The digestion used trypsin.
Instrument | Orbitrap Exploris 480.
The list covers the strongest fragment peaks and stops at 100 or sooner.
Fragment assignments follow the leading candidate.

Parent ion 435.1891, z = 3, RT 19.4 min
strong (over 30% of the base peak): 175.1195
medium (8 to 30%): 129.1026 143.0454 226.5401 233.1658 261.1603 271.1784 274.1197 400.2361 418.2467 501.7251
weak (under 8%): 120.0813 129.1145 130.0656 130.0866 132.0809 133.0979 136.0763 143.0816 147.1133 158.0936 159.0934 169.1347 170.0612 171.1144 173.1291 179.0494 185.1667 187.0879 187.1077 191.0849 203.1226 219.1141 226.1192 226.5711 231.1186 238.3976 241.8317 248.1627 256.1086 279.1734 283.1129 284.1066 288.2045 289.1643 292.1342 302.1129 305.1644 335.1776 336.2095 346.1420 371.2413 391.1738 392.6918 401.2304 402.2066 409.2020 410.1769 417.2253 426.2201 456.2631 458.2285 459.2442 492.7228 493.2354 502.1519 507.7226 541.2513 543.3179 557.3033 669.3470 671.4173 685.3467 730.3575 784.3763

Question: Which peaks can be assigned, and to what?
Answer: imm R = 129.1145, y1-NH3 = 158.0936, imm W = 159.0934, y1 = 175.1195, a2 = 274.1197, b2-H2O = 284.1066, y2 = 289.1643, b2 = 302.1129, y5^2+ = 335.1776, y6^2+ = 392.6918, y3-NH3 = 409.2020, y3 = 426.2201, y8-H2O^2+ = 492.7228, y8^2+ = 501.7251, y4 = 541.2513, y5 = 669.3470, y6 = 784.3763

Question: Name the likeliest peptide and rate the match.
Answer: DWSMDKDHNR
Certainty: 99%

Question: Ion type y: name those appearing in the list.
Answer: y1, y2, y3, y4, y5, y6 and y8.

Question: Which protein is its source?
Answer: glutamate formimidoyltransferase (Ferpe_1011, H9UC77), residues 36 to 45.

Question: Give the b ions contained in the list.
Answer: b2.